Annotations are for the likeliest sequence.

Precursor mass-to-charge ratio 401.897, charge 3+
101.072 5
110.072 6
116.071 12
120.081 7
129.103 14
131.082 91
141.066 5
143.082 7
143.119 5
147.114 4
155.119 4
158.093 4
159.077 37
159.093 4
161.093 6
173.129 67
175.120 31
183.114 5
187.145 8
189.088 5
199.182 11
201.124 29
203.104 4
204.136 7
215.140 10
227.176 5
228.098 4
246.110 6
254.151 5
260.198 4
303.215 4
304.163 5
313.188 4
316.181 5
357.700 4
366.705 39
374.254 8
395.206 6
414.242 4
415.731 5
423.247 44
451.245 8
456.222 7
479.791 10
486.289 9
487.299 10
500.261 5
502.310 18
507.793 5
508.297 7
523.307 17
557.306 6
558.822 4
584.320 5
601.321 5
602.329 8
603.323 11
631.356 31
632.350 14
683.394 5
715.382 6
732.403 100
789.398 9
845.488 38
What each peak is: 175.120: y1, 303.215: y2, 374.254: y3, 502.310: y4, 631.356: y5, 316.181: y5(2+), 732.403: y6, 366.705: y6(2+), 845.488: y7, 423.247: y7(2+), 479.791: y8(2+), 523.307: y9(2+), 558.822: y10(2+), 159.077: b2, 246.110: b3, 158.093: y1-NH3, 715.382: y6-NH3, 357.700: y6-H2O(2+), 414.242: y7-H2O(2+), 141.066: b2-H2O, 228.098: b3-H2O, 131.082: a2, 173.129: int. SL-CO, 183.114: int. SL-H2O, 187.145: int. IT-CO, 199.182: int. LI-CO, 201.124: int. SL, 215.140: int. IT, 227.176: int. LI, 101.072: Q immonium
Match: SASLITEQAKR (prob. 0.99)
Formula: C50H90N16O18; Matched intensity: 74%; Backbone bonds with an ion: 10 of 10; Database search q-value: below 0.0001; Protein's organism: Nitratidesulfovibrio vulgaris; Order not shown by the fragments: none

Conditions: Organisms in this study: Nitratidesulfovibrio vulgaris str. Hildenborough and Methanococcus maripaludis S2. Recorded for this sample: material: whole cells; medium: CCMA medium, anaerobic, 37 °C; time: stationary phase. enzyme=trypsin. Instrument and fragmentation method: Orbitrap Exploris 480, HCD.